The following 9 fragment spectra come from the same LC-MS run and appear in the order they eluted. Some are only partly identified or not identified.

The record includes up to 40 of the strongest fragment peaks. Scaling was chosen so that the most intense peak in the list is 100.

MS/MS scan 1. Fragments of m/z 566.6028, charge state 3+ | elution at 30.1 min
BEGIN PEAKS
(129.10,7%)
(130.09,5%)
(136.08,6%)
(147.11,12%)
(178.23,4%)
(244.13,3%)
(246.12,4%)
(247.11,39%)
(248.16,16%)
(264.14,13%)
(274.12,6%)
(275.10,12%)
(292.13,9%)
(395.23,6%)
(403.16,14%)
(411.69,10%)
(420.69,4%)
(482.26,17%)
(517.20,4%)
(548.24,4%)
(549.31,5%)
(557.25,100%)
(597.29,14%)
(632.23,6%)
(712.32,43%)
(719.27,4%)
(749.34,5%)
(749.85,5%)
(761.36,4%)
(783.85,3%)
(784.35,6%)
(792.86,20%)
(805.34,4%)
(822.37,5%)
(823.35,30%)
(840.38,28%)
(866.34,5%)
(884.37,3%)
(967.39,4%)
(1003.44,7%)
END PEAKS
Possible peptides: {"ISDKELQEM[+15.9949]STEGSK": "80%", "something else": "20%"}
Fragment annotation:
y1-H2O	129.10
y1-NH3	130.09
y1	147.11
y13^2+	749.34
y13^2+ M+1	749.85
y14-H2O^2+	783.85
y14-NH3^2+	784.35
y14^2+	792.86
y8	884.37

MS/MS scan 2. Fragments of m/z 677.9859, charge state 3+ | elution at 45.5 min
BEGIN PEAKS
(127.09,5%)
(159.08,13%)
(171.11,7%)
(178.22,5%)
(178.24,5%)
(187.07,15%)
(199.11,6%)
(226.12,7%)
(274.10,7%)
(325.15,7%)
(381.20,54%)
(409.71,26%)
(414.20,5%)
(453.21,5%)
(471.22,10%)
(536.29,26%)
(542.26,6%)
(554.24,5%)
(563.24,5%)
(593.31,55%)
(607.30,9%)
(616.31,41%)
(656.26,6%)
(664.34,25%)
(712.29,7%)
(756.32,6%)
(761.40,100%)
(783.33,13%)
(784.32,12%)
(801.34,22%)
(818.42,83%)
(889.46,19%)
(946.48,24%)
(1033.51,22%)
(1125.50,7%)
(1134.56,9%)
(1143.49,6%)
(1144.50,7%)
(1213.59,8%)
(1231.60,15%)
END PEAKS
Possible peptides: {"DASNN[+0.9840]GIGAPTSGAGPAGPYTR": "80%", "DASN[+0.9840]NGIGAPTSGAGPAGPYTR": "15%"}
Fragment annotation, assuming the first:
a2	159.08
int GI	171.11
b2	187.07
int PT	199.11
int GAP	226.12
b3	274.10
y7^2+	381.20
y8^2+	409.71
int PTSGA	414.20
int PTSGAG	471.22
y4	536.29
y5	593.31
y13-H2O^2+	607.30
y13^2+	616.31
b7-NH3	656.26
y6	664.34
b8-H2O	712.29
y7	761.40
b9-H2O	783.33
b9-NH3	784.32
b9	801.34
y8	818.42
y9	889.46
y10	946.48
y11	1033.51
b13-H2O	1125.50
y12	1134.56
b13	1143.49
b13 M+1	1144.50
y13-H2O	1213.59
y13	1231.60

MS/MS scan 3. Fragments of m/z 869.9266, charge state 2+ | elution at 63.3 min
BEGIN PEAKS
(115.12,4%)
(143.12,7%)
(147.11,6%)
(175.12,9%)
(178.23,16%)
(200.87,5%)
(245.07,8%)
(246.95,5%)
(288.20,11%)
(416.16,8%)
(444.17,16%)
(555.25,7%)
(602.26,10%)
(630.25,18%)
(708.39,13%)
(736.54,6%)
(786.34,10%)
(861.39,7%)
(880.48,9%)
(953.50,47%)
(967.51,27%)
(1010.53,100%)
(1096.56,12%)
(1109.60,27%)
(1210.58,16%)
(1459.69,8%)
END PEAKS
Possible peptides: {"DVNDWVGPPNNN[+0.9840]GVIK": "60%", "DVNDWVGPPN[+0.9840]NNGVIK": "15%", "DVNDWVGPPNN[+0.9840]NGVIK": "15%"}
Fragment annotation, assuming the first:
y1	147.11
int NDW	416.16
b4	444.17
a5	602.26
b5	630.25
b7	786.34
y9	953.50
y10	1010.53
y11	1109.60

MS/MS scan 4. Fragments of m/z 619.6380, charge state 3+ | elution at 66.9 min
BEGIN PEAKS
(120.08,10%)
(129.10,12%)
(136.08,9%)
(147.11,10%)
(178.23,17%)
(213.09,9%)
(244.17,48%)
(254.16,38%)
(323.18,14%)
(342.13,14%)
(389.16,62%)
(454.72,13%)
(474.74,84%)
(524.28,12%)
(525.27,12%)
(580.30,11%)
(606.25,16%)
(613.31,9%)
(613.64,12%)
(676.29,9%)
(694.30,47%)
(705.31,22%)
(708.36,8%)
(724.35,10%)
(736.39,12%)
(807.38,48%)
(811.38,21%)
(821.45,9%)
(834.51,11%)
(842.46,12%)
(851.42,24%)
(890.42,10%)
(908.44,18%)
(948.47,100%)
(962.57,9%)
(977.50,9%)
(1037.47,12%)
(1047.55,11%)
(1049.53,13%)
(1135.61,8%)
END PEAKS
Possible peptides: {"C[+57.0215]LSTDVLTIANNFEMK selected as M+1": "30%", "something else": "70%"}
Fragment annotation:
F immonium	120.08
y1-H2O	129.10
y1	147.11
y8-H2O^2+	474.74
y9-H2O^2+	525.27
precursor-H2O^3+	613.31
precursor-NH3^3+	613.64
b6	676.29
b8	890.42
y8-H2O	948.47
y9-H2O	1049.53

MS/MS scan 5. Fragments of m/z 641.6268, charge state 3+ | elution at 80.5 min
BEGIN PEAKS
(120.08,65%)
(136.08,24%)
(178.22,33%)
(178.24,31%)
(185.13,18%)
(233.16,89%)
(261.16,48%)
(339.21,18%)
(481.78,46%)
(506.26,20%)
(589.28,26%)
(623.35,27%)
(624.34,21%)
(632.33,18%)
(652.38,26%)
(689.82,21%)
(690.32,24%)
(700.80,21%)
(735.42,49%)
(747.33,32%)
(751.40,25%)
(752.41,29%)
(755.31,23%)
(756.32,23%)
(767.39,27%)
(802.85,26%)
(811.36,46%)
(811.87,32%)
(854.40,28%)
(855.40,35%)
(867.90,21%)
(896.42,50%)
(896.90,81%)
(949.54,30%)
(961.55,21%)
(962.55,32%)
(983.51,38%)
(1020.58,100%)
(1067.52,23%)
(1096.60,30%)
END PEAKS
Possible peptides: {"MGIQDAFADNADFSGLTK plus a sodium ion in place of a proton (+21.982 Da), site not determined": "40%", "something else": "60%"}
Fragment annotation:
F immonium	120.08
y6	652.38
y13^2+	689.82
y13^2+ M+1	690.32
y14^2+	747.33
y7	767.39
y15-NH3^2+	802.85
y15^2+	811.36
y16^2+	867.90
y17^2+	896.42

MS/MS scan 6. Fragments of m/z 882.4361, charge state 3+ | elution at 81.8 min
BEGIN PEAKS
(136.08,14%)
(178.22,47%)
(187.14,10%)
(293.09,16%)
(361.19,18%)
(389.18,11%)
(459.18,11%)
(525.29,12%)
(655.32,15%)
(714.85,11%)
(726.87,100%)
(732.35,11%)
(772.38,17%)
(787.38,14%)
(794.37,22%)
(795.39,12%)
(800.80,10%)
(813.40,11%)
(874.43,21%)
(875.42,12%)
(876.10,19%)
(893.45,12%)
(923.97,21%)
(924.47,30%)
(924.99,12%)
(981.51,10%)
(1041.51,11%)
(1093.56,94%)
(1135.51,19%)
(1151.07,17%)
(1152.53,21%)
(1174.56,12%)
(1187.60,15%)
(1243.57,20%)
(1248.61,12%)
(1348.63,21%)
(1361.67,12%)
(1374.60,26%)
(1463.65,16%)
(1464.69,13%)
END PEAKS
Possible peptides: {"GTGQDPELVADSILIDVNDKC[+57.0215]QEK selected as M+1": "90%"}
Fragment annotation:
b5	459.18
y15^2+	874.43
precursor-H2O^3+	876.10
y16^2+	923.97
y16^2+ M+1	924.47
y19^2+	1093.56
y9	1135.51
y20^2+	1151.07
b12-H2O	1152.53
y10	1248.61
y11	1361.67

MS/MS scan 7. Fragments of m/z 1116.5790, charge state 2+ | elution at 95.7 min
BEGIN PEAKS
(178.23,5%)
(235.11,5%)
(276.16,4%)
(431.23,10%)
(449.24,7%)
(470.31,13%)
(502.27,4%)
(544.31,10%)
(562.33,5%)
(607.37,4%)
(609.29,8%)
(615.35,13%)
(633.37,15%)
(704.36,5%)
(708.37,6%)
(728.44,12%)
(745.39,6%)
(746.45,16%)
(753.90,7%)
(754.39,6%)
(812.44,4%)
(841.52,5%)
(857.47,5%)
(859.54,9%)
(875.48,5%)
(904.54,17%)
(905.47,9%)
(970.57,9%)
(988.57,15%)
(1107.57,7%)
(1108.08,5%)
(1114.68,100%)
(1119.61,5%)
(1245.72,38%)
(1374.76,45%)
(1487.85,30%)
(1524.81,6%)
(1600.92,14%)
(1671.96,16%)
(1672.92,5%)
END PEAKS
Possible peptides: {"QKPQITEEQLETVVADFSGL": "60%", "something else": "40%"}
Fragment annotation:
y3	276.16
y6	609.29
b12-H2O^2+	704.36
y7	708.37
b13-H2O^2+	753.90
b13-NH3^2+	754.39
b14^2+	812.44
b16^2+	905.47
precursor-H2O^2+	1107.57
b13	1524.81

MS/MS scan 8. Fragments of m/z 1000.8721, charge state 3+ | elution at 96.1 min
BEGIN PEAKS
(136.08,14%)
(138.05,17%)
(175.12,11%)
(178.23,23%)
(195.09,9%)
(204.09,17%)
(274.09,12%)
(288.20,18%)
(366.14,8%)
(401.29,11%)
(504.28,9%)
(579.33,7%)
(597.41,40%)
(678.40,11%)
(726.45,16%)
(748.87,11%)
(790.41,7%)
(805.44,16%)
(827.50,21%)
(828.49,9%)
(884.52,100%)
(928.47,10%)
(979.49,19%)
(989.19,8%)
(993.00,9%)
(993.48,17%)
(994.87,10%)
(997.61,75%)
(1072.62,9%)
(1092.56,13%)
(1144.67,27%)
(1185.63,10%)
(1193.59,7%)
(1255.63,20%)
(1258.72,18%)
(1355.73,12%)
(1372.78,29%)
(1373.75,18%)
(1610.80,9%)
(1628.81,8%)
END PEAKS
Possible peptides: {"GHTGLLVDGELYSATLNNFLGTEPVILR selected as M+1": "99%"}
Fragment annotation:
Y immonium	136.08
y1	175.12
b2	195.09
y2	288.20
y3	401.29
b6	579.33
y5	597.41
b7	678.40
y6	726.45
b15-H2O^2+	748.87
y7	827.50
y8	884.52
b18^2+	928.47
b10	979.49
b19-H2O^2+	993.00
b19-NH3^2+	993.48
precursor-NH3^3+	994.87
y9	997.61
b11	1092.56
y10	1144.67
b23-NH3^2+	1193.59
b12	1255.63
y11	1258.72
y12-NH3	1355.73

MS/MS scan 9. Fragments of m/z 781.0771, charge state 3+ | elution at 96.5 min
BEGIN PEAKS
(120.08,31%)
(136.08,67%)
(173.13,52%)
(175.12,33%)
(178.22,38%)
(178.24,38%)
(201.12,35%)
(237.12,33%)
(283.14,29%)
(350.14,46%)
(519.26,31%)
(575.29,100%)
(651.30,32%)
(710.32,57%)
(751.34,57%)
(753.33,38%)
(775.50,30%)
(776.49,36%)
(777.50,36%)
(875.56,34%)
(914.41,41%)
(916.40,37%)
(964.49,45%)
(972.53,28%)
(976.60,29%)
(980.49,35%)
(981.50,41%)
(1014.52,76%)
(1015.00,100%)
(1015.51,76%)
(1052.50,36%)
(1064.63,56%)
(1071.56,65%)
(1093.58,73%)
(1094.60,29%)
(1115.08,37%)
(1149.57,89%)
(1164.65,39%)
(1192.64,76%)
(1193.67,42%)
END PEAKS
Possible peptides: {"LSLTLDDSLLVPAGTLYGWER with a sodium ion in place of a proton (+21.982 Da); the site is not settled": "40%", "something else": "60%"}
Fragment annotation:
Y immonium	136.08
a2	173.13
y1	175.12
b2	201.12
y10^2+	575.29
y5	710.32
b9	980.49
b9 M+1	981.50
y18^2+	1014.52
y9	1052.50
b10	1093.58
y10	1149.57
a11	1164.65
b11	1192.64

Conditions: The peptides come from proteins digested with trypsin. Data were collected with HCD fragmentation on Orbitrap Fusion Lumos.